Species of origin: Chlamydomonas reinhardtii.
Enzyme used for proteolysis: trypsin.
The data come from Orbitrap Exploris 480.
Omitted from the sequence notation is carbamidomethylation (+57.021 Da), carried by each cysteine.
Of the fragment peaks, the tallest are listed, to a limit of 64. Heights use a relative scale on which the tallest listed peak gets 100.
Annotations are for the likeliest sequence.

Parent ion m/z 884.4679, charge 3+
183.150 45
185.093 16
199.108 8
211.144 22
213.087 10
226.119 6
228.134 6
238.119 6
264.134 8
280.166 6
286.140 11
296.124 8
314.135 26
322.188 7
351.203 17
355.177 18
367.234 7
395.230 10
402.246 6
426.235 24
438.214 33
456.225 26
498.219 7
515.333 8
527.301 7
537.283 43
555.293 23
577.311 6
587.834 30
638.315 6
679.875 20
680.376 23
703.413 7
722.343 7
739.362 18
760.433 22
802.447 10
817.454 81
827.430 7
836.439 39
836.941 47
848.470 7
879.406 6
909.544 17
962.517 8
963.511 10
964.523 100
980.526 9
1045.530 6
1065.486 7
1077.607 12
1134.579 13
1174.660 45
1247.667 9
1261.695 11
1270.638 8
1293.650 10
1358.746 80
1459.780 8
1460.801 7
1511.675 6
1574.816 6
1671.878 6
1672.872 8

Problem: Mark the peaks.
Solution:
515.33 y5
703.41 y7 +ST
760.43 y8 +G
817.45 y9 +G
964.52 y10 +F
1077.61 y11 +I
1174.66 y12 +P
587.83 y12^2
1261.70 y13 +S
1358.75 y14 +P
679.88 y14^2
1671.88 y17 +PDT
836.44 y17^2
355.18 b3 +PAW
456.23 b4 +T
555.29 b5 +V
980.53 b9
1293.65 b12 +PDT
827.43 y17-H2O^2
438.21 b4-H2O
537.28 b5-H2O
848.47 b8-H2O
962.52 b9-H2O
527.30 a5
183.15 PI-CO internal
185.09 PS internal
199.11 PT internal
211.14 PI internal
213.09 PD internal
228.13 LN internal
286.14 TPS internal
296.12 PDT-H2O internal
314.14 PDT internal
395.23 PSPI internal
426.24 PTLN internal
498.22 PDTPS internal
638.32 PTLNPD internal
680.38 y14^2 M+1
836.94 y17^2 M+1
1672.87 y17 M+1

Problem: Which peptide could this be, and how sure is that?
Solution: PAWTVPTLNPDTPSPIFGGSTGGLLR
ID confidence: almost certain

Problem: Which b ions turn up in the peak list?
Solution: b3, b4, b5, b9 and b12.

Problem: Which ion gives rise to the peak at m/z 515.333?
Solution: Assignment for m/z 515.333: y5, i.e. the last 5 residues (GGLLR), charge 1+.